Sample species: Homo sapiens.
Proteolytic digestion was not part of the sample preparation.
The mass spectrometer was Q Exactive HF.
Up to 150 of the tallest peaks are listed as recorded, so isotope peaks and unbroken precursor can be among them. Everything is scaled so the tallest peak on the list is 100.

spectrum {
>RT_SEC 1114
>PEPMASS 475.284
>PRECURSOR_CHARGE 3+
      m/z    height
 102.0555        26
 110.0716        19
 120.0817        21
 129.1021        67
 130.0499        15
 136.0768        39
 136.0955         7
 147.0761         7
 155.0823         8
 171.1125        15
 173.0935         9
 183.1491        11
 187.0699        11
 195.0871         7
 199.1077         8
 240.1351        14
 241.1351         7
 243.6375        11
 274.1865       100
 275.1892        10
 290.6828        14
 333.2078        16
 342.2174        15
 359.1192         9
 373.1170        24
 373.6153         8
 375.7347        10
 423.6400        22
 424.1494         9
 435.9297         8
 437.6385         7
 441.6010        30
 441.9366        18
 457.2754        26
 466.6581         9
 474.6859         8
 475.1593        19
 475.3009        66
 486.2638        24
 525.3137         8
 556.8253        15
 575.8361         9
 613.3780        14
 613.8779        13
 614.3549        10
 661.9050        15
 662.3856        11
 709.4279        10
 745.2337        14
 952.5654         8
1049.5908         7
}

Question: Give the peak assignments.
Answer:
a2	171.1125
b2	199.1077
y4^2	243.6375
y2	274.1865
y2 isotope	275.1892
y11^3	441.6010
y11^3 isotope	441.9366
y4	486.2638
y9^2	556.8253
b10^2	575.8361
y10^2	613.3780
y10^2 isotope	613.8779
y5	614.3549
y11^2	661.9050
y6-H2O	709.4279

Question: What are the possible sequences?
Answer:
* TPIQRTIKPDVR | 99%